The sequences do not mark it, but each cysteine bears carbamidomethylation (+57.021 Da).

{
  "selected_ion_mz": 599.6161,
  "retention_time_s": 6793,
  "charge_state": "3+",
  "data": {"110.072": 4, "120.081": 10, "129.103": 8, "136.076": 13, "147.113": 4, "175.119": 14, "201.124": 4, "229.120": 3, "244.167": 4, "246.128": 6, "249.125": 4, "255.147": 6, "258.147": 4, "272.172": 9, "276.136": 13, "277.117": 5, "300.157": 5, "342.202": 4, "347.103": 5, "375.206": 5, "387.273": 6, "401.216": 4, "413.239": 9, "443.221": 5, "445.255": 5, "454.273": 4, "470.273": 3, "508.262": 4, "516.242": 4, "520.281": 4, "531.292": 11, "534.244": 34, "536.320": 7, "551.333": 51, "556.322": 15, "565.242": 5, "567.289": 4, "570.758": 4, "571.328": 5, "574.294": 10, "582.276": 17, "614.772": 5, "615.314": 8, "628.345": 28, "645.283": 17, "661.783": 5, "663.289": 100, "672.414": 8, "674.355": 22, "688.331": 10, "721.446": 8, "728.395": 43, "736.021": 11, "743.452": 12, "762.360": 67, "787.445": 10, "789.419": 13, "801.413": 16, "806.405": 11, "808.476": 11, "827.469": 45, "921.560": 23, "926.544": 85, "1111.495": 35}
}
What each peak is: {"y1": 175.12, "y4": 534.24, "y5": 663.29, "y6": 762.36, "y9": 1111.50, "b3": 342.20, "b4": 413.24, "y5-H2O": 645.28, "int LDA": 300.16, "int CGE": 347.10, "imm. Y": 136.08}
Sequence: LLDALCGEYVECQAR, confident, 99%
Mods: only the fixed ones | Molecular formula: C75H121N21O26S2 | Theoretical neutral mass: 1795.8233 Da | Precursor mass error: +1.8 ppm | Matched intensity: 32% | Bond coverage: 7 of 14 | Organism: Toxoplasma gondii | Observed mass: 1795.826 Da | Order taken from the database: L1-D3, L5-C6, G7-Y9, C12-A14

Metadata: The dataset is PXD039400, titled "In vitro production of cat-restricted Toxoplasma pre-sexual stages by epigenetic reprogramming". The study covers Homo sapiens and Toxoplasma gondii RH. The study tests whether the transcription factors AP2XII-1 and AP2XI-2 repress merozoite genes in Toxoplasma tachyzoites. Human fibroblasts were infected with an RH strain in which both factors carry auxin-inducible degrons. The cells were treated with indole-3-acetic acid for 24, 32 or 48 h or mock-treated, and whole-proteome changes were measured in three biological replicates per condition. Proteolysis: trypsin. The mass spectrometer used for acquisition was Q Exactive HF.